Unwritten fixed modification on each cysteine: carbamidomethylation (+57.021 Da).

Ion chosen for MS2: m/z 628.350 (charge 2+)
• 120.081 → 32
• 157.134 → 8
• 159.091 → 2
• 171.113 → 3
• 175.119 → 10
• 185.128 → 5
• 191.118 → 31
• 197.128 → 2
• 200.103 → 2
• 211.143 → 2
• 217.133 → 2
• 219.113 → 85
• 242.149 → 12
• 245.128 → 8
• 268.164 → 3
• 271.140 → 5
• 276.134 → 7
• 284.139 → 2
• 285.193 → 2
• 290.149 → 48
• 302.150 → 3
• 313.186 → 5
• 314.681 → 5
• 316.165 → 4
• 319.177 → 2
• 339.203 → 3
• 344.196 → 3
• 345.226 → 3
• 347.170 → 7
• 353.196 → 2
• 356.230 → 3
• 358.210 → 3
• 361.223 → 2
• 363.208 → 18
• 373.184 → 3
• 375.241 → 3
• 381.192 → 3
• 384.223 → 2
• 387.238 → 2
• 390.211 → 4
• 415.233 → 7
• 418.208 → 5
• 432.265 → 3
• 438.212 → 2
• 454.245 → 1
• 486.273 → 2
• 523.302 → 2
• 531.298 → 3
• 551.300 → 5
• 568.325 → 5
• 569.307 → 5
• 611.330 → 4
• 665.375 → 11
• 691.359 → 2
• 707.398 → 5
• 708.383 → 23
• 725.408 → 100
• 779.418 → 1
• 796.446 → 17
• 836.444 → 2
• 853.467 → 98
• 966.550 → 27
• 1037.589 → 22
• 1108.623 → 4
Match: FAALGAPPWGLR, probability 0.99
PTMs: none
Chemical formula: C61H90N16O13
Calculated mass: 1254.6873 Da
Explained intensity: 68%
Cleavages seen: 8 of 11
Neutral mass: 1254.685 Da
Labelled peaks: 120.081 [immonium F], 157.134 [internal-AL-CO], 159.091 [immonium W], 171.113 [internal-LG], 175.119 [y1], 185.128 [internal-AL], 191.118 [a2], 219.113 [b2], 242.149 [internal-ALG], 284.139 [internal-PW], 290.149 [b3], 313.186 [internal-AALG], 339.203 [internal-LGAP], 345.226 [y3], 363.208 [y6++], 381.192 [internal-PPW], 390.211 [y7-NH3++], 438.212 [internal-PPWG], 454.245 [internal-PWGL], 551.300 [internal-PPWGL], 611.330 [y5-NH3], 708.383 [y6-NH3], 779.418 [y7-NH3], 796.446 [y7], 836.444 [y8-NH3], 853.467 [y8], 966.550 [y9], 1037.589 [y10], 1108.623 [y11]

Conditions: Sample conditions: run type: standard. Fragmentation by HCD. Source: synthetic peptides.